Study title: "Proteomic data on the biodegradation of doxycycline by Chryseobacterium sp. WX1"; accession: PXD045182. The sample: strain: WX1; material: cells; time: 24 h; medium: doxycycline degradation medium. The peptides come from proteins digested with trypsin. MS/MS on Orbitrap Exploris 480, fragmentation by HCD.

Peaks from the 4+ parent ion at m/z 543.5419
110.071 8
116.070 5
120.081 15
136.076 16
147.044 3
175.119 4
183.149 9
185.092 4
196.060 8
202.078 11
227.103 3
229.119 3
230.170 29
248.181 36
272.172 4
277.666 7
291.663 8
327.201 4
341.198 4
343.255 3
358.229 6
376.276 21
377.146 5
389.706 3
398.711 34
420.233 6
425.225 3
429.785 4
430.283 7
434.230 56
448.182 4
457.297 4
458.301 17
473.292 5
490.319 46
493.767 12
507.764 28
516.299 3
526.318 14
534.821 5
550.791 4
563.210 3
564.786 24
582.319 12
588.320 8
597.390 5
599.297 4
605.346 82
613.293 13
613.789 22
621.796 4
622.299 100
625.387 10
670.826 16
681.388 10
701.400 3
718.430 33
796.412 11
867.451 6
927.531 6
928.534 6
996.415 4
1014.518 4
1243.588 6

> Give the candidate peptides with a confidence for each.
[+229.1629]-ASGHVDAFNDPLIDNK[+229.1629]
Certainty: 99%
Other contenders: n/a

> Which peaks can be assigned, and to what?
110.071 = immonium H, 120.081 = immonium F, 229.119 = ID internal, 230.170 = whole tag, 291.663 = b4++, 341.198 = b5++, 376.276 = y1+, 377.146 = FND internal, 389.706 = b6-H2O++, 398.711 = b6++, 425.225 = b7-H2O++, 434.230 = b7++, 448.182 = DAFN internal, 473.292 = y2-NH3+, 490.319 = y2+, 507.764 = b8++, 564.786 = b9++, 582.319 = b4+, 588.320 = y3-NH3+, 605.346 = y3+, 613.293 = b10-H2O++, 613.789 = b10-NH3++, 622.299 = b10++, 670.826 = b11++, 681.388 = b5+, 701.400 = y4-NH3+, 718.430 = y4+, 796.412 = b6+, 867.451 = b7+, 1014.518 = b8+, 1243.588 = b10+